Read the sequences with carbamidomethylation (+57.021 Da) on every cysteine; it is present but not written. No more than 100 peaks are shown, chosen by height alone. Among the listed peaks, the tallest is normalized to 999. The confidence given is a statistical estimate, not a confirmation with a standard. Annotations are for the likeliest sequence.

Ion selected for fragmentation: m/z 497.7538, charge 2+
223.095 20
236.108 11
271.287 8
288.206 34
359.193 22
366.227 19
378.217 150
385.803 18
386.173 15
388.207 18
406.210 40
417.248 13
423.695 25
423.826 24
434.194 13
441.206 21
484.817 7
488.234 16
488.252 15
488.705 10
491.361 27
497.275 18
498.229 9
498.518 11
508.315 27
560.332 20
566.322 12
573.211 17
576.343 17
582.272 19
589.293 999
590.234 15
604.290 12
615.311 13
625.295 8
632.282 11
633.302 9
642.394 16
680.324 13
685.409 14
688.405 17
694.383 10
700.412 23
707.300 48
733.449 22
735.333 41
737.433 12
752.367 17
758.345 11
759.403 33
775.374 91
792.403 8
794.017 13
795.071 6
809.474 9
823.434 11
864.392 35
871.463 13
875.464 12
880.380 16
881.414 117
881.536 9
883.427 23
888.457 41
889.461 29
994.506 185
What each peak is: y3 at 406.21 | y6 at 881.41 | y6++ at 441.21 | b3 at 488.25 | b4 at 589.29 | y6-NH3 at 864.39
Interpretation: LK[+86.0368]CTVCK - outside chance, 30%

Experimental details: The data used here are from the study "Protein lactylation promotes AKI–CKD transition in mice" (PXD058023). The sample was taken from Mus musculus. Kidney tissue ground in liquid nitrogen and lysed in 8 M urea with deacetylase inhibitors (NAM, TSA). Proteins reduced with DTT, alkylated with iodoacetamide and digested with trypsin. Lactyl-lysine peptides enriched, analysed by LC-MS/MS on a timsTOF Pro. Sample conditions: material: kidney. Digestion was done with trypsin. Spectra from timsTOF Pro. Fragments with a clear isotope pattern were recalculated as singly charged ions.